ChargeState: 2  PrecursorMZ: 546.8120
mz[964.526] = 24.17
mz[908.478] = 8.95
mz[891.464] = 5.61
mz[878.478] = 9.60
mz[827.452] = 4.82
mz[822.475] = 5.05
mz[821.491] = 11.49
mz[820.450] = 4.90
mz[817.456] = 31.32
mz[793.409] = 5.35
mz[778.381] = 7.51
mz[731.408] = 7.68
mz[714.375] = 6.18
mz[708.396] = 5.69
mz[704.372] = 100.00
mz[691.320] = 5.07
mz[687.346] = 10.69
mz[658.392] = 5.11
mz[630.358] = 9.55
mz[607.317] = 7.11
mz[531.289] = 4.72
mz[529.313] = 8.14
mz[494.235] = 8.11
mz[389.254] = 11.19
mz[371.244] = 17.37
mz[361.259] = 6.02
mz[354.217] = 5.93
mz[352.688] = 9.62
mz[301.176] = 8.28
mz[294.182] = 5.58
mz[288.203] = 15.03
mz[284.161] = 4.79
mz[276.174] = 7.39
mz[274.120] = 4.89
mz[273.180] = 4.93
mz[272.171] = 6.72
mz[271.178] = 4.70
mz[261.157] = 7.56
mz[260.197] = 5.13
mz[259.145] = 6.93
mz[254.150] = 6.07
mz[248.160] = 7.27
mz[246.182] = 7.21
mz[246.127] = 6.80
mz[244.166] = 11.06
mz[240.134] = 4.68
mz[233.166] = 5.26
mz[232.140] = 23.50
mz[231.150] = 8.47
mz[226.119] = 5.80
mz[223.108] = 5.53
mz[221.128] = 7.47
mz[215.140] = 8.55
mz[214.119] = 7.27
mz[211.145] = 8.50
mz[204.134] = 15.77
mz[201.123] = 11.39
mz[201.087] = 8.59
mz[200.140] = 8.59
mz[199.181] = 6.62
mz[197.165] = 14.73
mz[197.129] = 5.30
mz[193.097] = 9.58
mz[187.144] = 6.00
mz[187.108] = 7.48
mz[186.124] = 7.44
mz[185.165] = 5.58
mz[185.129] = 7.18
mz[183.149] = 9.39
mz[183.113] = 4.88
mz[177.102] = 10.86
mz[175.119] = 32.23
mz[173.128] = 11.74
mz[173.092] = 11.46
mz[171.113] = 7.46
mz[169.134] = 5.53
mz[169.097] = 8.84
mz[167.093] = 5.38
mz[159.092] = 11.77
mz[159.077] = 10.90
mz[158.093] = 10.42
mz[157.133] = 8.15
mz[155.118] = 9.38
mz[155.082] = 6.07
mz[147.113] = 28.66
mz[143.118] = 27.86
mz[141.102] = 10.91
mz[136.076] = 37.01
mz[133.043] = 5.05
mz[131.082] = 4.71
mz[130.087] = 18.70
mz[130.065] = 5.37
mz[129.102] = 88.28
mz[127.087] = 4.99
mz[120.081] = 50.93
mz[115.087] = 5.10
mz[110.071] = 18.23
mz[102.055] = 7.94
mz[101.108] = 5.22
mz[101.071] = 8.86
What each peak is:
- 175.119: y_1 +R
- 494.235: y_3 +FD(+57.02)
- 607.317: y_4 +L
- 704.372: y_5 +P
- 352.688: y_5++
- 817.456: y_6 +L
- 964.526: y_7 +F
- 276.174: b_2 +KF
- 389.254: b_3 +L
- 158.093: y_1-NH3
- 687.346: y_5-NH3
- 259.145: b_2-NH3
- 371.244: b_3-H2O
- 101.108: a_1
- 361.259: a_3
- 120.081: imm. F
First choice: KFLPLFD(+57.02)R
Match confidence: moderate, 75%
Could also be: none close
Neutral mass: 1091.609 Da

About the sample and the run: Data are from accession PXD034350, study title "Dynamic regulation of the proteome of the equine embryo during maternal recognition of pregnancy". Taxonomy: Equus caballus. Experimental condition: material: embryo (conceptus). Enzyme: trypsin. MS instrument: Q Exactive HF | fragmentation: HCD.